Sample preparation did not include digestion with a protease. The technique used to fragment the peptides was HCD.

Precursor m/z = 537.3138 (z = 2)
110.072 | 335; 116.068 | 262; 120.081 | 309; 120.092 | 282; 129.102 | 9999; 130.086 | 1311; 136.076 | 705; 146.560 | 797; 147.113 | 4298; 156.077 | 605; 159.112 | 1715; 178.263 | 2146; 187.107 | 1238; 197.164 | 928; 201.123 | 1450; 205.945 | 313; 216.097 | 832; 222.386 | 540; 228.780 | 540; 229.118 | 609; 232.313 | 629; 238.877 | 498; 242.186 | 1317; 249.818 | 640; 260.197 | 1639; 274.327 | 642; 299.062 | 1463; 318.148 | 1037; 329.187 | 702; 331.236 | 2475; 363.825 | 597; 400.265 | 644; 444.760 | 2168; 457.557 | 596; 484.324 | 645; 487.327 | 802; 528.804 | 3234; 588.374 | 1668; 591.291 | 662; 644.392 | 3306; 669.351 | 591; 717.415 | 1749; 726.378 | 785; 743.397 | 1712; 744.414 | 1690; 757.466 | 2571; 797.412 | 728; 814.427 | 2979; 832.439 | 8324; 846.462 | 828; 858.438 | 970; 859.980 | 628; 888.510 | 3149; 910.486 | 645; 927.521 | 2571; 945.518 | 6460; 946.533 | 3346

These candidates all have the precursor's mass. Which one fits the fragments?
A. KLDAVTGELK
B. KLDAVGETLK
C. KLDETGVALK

C, i.e. KLDETGVALK.

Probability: 99%
Fragment ions: 147.113 (y1), 260.197 (y2), 331.236 (y3), 487.327 (y5), 588.374 (y6), 717.415 (y7), 832.439 (y8), 945.518 (y9), 242.186 (b2), 743.397 (b7), 814.427 (b8), 927.521 (b9), 129.102 (y1-H2O), 130.086 (y1-NH3), 726.378 (b7-NH3), 797.412 (b8-NH3), 910.486 (b9-NH3), 528.804 (parent-NH3++), 201.123 (int(LD-CO)), 229.118 (int(LD))